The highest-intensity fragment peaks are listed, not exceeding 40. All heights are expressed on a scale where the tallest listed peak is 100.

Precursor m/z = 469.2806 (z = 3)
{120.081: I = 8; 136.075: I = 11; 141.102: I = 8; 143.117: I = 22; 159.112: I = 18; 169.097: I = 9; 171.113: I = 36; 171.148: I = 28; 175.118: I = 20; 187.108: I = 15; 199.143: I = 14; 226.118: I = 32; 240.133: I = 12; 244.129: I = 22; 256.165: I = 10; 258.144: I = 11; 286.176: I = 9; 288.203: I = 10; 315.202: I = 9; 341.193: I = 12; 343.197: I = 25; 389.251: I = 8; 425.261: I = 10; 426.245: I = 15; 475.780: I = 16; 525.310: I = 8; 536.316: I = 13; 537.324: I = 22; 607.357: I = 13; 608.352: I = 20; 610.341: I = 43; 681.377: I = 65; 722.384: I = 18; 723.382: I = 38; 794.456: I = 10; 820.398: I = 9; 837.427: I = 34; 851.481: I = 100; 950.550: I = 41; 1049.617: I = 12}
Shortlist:
  IGSVVVGIAGQHIR - secure
Elemental formula: C62H108N20O17; Explained intensity: 76%; Bonds covered: 11 of 13; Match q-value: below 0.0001; Precursor neutral mass: 1404.820 Da; Residues the ladder does not order: I1-G2, G10-Q11
Peak identities:
a2: 143.117
int. SV-CO: 159.112
int. SV-H2O: 169.097
b2: 171.113
int. VV-CO: 171.148
y1: 175.118
int. SV: 187.108
int. VV: 199.143
int. GSV-H2O: 226.118
b3-H2O: 240.133
int. GSV: 244.129
int. VVG: 256.165
b3: 258.144
int. SVV: 286.176
y2: 288.203
y6²⁺: 341.193
int. GSVV: 343.197
y3: 425.261
y8²⁺: 426.245
y9²⁺: 475.780
y10²⁺: 525.310
b13-H2O²⁺: 607.357
y5: 610.341
y6: 681.377
y7: 794.456
y8: 851.481
y9: 950.550
y10: 1049.617

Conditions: The sample under study is from Maribacter sp. MAR_2009_72. Recorded for this sample: strain: MAR_2009_72 (DSM 29384); material: cells; medium: HaHa_100V with 0.3 g/L casamino acids; treatment: galactose; dose: 2 g/L; time: harvest at OD600 0.25. Cleaved with trypsin. Acquisition: HCD on Q Exactive HF.